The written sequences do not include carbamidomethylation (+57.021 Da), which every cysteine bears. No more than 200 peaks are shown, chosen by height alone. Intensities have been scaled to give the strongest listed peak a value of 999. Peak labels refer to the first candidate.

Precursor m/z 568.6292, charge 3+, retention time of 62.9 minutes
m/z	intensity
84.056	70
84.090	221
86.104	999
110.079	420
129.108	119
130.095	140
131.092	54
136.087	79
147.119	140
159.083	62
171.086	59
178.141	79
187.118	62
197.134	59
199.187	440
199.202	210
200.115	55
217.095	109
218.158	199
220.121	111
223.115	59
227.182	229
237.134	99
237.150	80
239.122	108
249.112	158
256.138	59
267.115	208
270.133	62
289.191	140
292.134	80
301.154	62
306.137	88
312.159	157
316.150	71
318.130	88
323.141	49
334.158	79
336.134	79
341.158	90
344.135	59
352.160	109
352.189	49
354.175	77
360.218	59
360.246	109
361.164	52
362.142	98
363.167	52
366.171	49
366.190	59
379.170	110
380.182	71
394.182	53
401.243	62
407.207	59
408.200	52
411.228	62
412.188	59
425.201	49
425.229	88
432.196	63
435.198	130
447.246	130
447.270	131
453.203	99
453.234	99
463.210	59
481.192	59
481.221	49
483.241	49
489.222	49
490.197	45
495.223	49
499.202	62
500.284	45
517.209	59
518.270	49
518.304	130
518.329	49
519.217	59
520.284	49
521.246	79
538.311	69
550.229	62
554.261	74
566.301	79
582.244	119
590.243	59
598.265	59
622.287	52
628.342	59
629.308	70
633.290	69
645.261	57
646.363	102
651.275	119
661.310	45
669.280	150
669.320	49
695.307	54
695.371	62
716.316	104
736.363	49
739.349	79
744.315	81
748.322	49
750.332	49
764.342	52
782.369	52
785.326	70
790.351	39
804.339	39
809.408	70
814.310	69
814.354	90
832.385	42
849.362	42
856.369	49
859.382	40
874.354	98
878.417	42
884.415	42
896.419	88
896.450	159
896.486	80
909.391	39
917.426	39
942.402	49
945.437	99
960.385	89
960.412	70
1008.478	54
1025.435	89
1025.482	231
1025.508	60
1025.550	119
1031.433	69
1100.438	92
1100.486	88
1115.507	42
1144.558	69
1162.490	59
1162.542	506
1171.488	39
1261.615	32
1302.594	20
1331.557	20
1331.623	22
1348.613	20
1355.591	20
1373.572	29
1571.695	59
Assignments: 289.19 y3 +AAK, 360.22 y4 +A, 518.30 y6 +AS, 646.36 y7 +Q, 809.41 y8 +Y, 896.45 y9 +S, 1025.48 y10 +E, 1162.54 y11 +H, 1261.62 y12 +V, 739.35 y14++ +TD, 629.31 b11++, 500.28 y6-H2O, 628.34 y7-H2O, 1008.48 y10-NH3, 1144.56 y11-H2O
Peptide candidates:
  ILTDVHESYQASAAAK [90%]
Chemical formula: C74H118N20O26
Monoisotopic mass: 1702.8526 Da
Cleavages seen: 11 of 15
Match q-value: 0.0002
Residues whose order the peaks leave open: T3-D4, A14-K16

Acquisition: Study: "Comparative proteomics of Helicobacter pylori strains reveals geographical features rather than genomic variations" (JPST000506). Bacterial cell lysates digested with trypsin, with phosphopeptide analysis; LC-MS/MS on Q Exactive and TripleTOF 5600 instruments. Recorded for this sample: organism: Helicobacter pylori. Protease for the digest: trypsin.